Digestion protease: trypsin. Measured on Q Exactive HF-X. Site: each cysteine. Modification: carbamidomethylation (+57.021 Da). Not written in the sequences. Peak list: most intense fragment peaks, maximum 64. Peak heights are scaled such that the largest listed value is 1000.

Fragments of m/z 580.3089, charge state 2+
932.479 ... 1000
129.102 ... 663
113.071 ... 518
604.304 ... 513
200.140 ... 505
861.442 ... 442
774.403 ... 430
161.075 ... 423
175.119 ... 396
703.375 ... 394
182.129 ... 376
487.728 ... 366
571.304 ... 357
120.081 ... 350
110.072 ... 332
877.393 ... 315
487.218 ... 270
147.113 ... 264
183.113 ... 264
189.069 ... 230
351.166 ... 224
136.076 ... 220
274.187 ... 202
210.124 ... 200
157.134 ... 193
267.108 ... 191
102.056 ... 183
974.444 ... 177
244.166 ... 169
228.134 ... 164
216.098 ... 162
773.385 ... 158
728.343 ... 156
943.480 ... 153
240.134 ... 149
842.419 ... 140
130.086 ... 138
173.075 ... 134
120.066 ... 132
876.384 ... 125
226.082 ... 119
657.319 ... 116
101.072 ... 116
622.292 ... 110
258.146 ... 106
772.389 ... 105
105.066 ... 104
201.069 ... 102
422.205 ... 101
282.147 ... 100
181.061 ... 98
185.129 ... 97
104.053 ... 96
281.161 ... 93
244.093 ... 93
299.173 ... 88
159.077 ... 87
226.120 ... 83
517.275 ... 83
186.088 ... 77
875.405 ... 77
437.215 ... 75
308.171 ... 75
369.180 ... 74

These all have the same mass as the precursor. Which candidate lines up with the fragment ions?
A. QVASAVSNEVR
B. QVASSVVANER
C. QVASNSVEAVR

A = QVASAVSNEVR.

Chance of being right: 99%
Fragment ions:
* 175.12 = y1
* 274.19 = y2
* 517.28 = y4
* 604.30 = y5
* 703.38 = y6
* 774.40 = y7
* 861.44 = y8
* 932.48 = y9
* 228.13 = b2
* 299.17 = b3
* 210.12 = b2-H2O
* 281.16 = b3-H2O
* 282.15 = b3-NH3
* 369.18 = b4-NH3
* 101.07 = a1
* 200.14 = a2
* 571.30 = parent-H2O(2+)
* 240.13 = int(VAS-H2O)
* 258.15 = int(VAS)
* 102.06 = immonium E